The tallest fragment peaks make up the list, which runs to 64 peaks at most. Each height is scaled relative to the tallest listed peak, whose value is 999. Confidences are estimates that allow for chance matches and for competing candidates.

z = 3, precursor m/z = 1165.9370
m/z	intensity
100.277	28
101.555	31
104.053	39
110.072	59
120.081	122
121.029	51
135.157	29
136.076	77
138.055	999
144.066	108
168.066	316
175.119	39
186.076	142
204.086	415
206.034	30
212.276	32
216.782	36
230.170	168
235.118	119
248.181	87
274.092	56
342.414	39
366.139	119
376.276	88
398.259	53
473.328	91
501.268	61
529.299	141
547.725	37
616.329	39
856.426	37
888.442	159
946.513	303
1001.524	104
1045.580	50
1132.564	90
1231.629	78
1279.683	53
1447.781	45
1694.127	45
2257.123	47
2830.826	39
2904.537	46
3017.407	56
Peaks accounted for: y(1) at 175.12, y(8) at 946.51, y(9) at 1045.58, y(11) at 1279.68, y(13) at 1447.78, b(2) at 398.26, b(3) at 529.30, b(6) at 888.44, b(7) at 1001.52, b(8) at 1132.56, b(9) at 1231.63, imm M at 104.05, imm H at 110.07, imm F at 120.08, imm Y at 136.08, tag ion at 230.17
ID: [TMT6plex]-PAMPFDLMVFVTNPDGSPAPHVPVGIQNYR
ID confidence: 90%
Theoretical neutral mass: 3494.7682 Da
Mass error: +6.0 ppm
Share of listed intensity explained: 33%
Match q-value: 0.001
Taxon: Canis lupus
Precursor neutral mass: 3494.789 Da

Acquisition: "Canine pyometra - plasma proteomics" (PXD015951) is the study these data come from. Source species: Canis lupus familiaris. Sample details: material: blood plasma. The protein sample was treated with trypsin for digestion. MS instrument: Q Exactive Plus.